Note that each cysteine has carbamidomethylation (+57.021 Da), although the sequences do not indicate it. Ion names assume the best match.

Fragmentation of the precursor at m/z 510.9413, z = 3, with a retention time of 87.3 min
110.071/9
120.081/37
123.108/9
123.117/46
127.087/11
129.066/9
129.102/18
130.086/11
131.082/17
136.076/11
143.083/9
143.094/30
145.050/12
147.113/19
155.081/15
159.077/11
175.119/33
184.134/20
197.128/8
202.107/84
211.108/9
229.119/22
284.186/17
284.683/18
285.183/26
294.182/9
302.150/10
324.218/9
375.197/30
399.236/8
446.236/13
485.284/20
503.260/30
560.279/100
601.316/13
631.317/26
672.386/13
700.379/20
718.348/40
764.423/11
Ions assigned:
  120.081 immonium F
  127.087 a2
  129.066 AG internal
  131.082 SA-CO internal
  143.083 AA internal
  155.081 b2
  159.077 SA internal
  175.119 y1
  302.150 b3
  375.197 y3
  399.236 WLV internal
  446.236 y4
  503.260 y5
  560.279 y6
  601.316 b5
  631.317 y7
  672.386 a6
  700.379 b6
  718.348 y8
Ranked matches:
* GPFWLVLSAGGAAER [very high, 99%]
Theoretical neutral mass: 1529.7991 Da; Matched intensity: 52%; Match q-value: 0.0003; Protein match: Na(+)/H(+) exchange regulatory cofactor NHE-RF4 (Nherf4, Q99MJ6); Precursor neutral mass: 1529.802 Da; Order not shown by the fragments: G1-P2, W4-L5, A13-E14

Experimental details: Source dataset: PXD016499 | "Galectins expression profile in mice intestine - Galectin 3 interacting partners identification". The sample comes from Mus musculus. Sample details: strain: C57BL/6; material: jejunum enterocytes. The digesting enzyme was trypsin. The data were collected using HCD fragmentation.